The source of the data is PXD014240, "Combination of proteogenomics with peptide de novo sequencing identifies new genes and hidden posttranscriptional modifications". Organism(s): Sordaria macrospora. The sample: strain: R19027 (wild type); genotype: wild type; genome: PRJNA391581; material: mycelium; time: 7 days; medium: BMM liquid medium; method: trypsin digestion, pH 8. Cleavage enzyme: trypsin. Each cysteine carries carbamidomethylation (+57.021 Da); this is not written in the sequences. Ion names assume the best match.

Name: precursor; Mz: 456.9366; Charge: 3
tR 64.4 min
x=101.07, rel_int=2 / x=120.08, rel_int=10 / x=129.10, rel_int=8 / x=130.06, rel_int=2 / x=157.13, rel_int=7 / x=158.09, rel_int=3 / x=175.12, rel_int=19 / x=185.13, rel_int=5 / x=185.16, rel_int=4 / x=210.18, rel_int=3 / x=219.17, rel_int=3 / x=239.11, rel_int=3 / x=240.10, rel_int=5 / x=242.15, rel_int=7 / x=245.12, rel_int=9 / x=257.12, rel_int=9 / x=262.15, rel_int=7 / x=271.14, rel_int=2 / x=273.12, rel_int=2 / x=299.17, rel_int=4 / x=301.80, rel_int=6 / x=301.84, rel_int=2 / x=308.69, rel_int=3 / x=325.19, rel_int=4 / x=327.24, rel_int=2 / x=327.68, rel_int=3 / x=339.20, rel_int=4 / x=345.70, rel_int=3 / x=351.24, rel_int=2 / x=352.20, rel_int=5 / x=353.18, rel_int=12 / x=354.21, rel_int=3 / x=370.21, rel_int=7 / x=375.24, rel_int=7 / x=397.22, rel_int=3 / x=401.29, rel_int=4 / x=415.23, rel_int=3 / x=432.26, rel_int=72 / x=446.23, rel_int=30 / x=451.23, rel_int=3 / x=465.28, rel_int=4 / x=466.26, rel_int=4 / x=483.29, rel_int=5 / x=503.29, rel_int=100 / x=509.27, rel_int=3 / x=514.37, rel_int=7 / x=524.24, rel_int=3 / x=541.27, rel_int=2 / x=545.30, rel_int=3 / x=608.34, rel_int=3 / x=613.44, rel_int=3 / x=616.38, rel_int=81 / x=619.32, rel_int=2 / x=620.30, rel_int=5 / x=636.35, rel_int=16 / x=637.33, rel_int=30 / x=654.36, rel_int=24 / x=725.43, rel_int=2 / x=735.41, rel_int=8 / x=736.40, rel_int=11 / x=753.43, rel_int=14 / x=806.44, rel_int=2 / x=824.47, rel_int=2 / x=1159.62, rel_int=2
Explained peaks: a1+ = 101.07, internal-IA-CO = 157.13, y1-NH3+ = 158.09, y1+ = 175.12, internal-IA = 185.13, b2-H2O+ = 239.11, b2-NH3+ = 240.10, internal-QL = 242.15, y2-NH3+ = 245.12, b2+ = 257.12, y2+ = 262.15, internal-NGV = 271.14, y6++ = 308.69, b3-H2O+ = 352.20, b3-NH3+ = 353.18, b3+ = 370.21, y3+ = 375.24, y4-NH3+ = 415.23, y4+ = 432.26, b4-H2O+ = 465.28, b4-NH3+ = 466.26, b4+ = 483.29, y5+ = 503.29, y6+ = 616.38, b6-H2O+ = 636.35, b6-NH3+ = 637.33, b6+ = 654.36, a7+ = 725.43, b7-H2O+ = 735.41, b7-NH3+ = 736.40, b7+ = 753.43
First choice: QQLLNGVIAGLSR
Reliability: firm, 99%
Modified residues: none
Calculated mass: 1367.7885 Da
Precursor error: -0.4 ppm
Share of listed intensity explained: 77%
Bonds covered: 10 of 12
Residues the ladder does not order: N5-G6